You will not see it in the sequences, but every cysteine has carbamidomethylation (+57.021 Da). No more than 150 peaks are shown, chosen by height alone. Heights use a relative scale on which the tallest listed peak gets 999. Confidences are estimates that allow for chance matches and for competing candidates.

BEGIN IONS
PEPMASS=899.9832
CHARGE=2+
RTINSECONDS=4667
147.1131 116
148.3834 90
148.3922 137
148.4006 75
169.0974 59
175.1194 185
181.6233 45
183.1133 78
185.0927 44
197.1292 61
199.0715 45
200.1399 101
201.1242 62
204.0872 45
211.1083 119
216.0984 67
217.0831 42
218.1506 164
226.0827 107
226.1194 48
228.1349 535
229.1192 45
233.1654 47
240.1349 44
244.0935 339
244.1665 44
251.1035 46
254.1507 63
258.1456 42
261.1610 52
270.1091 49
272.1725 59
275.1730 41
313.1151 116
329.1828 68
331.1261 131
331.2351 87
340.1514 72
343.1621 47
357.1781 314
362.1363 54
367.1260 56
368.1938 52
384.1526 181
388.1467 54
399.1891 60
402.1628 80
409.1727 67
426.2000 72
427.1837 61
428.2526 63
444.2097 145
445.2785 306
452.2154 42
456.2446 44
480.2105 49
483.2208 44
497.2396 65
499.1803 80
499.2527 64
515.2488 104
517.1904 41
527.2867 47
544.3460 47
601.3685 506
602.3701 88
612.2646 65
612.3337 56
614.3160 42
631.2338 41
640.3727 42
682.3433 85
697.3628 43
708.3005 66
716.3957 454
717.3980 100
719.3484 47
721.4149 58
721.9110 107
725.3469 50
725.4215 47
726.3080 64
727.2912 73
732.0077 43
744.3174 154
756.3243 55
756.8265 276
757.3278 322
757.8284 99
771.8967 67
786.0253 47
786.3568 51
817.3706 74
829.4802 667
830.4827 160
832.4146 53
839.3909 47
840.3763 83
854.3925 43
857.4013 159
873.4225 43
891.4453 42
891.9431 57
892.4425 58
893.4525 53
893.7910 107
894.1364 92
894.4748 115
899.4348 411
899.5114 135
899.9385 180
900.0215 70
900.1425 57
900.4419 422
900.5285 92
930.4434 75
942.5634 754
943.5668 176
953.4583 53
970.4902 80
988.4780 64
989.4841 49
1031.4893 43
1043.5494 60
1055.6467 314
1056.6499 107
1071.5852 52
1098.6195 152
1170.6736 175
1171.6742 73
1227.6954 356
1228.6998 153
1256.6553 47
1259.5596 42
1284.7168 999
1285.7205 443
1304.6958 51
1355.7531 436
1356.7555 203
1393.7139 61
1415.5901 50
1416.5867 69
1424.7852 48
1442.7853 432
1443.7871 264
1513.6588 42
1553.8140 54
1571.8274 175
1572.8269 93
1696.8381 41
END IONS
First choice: INESAGGDIIIDGVNIAK [99%]
PTMs: none
Elemental formula: C77H131N21O28
Precursor error: +2.6 ppm
Intensity explained: 62%
Bonds covered: 16 of 17
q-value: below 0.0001
Neutral mass: 1797.952 Da
Order taken from the database: I1-N2
Assigned peaks: y1 (147.1131), int. ES-H2O (199.0715), a2 (200.1399), y2-NH3 (201.1242), b2-NH3 (211.1083), int. SAG (216.0984), int. ES (217.0831), y2 (218.1506), int. NE-H2O (226.0827), b2 (228.1349), int. DI (229.1192), int. NE (244.0935), int. NES-H2O (313.1151), a3 (329.1828), int. NES (331.1261), y3 (331.2351), b3-NH3 (340.1514), int. GGDI (343.1621), b3 (357.1781), int. NESA (402.1628), b4-H2O (426.2000), b4-NH3 (427.1837), y4-NH3 (428.2526), b4 (444.2097), y4 (445.2785), b5-H2O (497.2396), b5 (515.2488), y5 (544.3460), y6 (601.3685), y6 isotope (602.3701), b7-NH3 (612.2646), y7 (716.3957), y7 isotope (717.3980), b8-H2O (726.3080), b8-NH3 (727.2912), b8 (744.3174), y8 (829.4802), y8 isotope (830.4827), b9-H2O (839.3909), b9-NH3 (840.3763), b9 (857.4013), y9 (942.5634), y9 isotope (943.5668), b10-NH3 (953.4583), b10 (970.4902), y10 (1055.6467), y10 isotope (1056.6499), y11 (1170.6736), y11 isotope (1171.6742), y12 (1227.6954), y12 isotope (1228.6998), y13 (1284.7168), y13 isotope (1285.7205), y14 (1355.7531), y14 isotope (1356.7555), y15-H2O (1424.7852), y15 (1442.7853), y15 isotope (1443.7871), y16-H2O (1553.8140), y16 (1571.8274), y16 isotope (1572.8269)

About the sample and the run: Organism(s): Cricetulus griseus. Sample details: strain: CHO-K1GS (non-antibody producing); material: cell pellet; medium: CD FortiCHO with 4 mM L-glutamine; treatment: cycloheximide before harvest; dose: 100 µg/ml for 5 min; time: 96 h (exponential phase). Digestion: trypsin. MS/MS on Orbitrap Eclipse, fragmentation by HCD.